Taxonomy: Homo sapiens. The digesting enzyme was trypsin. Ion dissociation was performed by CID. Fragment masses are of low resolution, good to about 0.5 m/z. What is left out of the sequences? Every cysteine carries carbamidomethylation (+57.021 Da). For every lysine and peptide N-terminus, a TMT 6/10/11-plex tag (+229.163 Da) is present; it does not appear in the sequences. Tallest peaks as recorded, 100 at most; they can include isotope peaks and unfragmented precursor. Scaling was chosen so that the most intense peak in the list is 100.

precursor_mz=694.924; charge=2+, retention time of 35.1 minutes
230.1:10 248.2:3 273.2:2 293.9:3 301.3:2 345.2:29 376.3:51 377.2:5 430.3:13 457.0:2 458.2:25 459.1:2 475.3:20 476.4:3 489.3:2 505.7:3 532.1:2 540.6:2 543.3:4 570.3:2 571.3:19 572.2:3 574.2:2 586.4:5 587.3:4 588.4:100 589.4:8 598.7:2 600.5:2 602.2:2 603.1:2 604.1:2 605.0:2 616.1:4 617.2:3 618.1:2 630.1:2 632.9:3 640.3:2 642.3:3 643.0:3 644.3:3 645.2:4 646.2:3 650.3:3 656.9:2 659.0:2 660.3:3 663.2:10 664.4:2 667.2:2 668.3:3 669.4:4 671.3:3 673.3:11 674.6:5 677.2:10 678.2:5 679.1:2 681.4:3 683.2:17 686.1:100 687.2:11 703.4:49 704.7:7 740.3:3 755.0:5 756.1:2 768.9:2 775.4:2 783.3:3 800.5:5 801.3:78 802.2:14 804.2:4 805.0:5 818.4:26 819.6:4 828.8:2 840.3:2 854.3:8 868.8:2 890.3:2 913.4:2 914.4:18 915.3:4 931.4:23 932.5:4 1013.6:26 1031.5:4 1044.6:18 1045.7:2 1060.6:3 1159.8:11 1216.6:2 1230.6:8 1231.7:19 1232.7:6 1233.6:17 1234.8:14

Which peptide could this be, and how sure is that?
DIIDDLVK
Reliability: high

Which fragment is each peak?
b(1)	345.2
y(1)	376.3
y(1) M+1	377.2
a(2)	430.3
b(2)	458.2
b(2) M+1	459.1
y(2)	475.3
y(2) M+1	476.4
a(3)	543.3
b(3)	571.3
b(3) M+1	572.2
y(3)	588.4
y(3) M+1	589.4
b(4)-H2O	668.3
precursor-H2O++	686.1
y(4)	703.4
b(5)-H2O	783.3
y(5)-H2O	800.5
b(5)	801.3
b(5) M+1	802.2
y(5)	818.4
y(5) M+1	819.6
b(6)	914.4
b(6) M+1	915.3
y(6)	931.4
y(6) M+1	932.5
b(7)	1013.6
y(7)	1044.6
y(7) M+1	1045.7

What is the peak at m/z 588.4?
At m/z 588.4 the ion is y(3), which denotes the last 3 residues (LVK), charge 1+.

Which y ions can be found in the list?
y1, y2, y3, y4, y5, y6 and y7.

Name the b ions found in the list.
b1, b2, b3, b5, b6 and b7.